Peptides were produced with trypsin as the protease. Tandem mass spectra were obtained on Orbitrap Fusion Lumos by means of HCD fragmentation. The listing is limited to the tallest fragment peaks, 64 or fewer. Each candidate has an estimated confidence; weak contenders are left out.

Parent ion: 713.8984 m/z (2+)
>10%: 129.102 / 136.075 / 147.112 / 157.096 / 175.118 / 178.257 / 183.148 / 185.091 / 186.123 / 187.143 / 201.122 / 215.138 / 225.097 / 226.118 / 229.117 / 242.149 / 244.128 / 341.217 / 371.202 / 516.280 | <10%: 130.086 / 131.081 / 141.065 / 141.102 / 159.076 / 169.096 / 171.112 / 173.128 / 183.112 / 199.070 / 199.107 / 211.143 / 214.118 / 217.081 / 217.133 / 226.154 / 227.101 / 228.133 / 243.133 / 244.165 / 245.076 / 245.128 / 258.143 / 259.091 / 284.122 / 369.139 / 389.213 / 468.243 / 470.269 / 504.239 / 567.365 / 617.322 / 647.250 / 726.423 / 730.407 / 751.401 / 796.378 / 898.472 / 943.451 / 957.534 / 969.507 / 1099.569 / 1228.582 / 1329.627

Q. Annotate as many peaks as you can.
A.
m/z 147.112: y1
m/z 389.213: y4
m/z 504.239: y5
m/z 617.322: y6
m/z 730.407: y7
m/z 957.534: y9
m/z 229.117: b2
m/z 129.102: y1-H2O
m/z 130.086: y1-NH3
m/z 244.128: y2-NH3
m/z 371.202: y4-H2O
m/z 201.122: a2

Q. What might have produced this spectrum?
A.
- EVLQNLLLDGANK, 99%

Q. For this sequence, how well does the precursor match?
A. Calculated m/z: 713.8986; error: -0.3 ppm.

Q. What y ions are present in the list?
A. y1, y4, y5, y6, y7 and y9.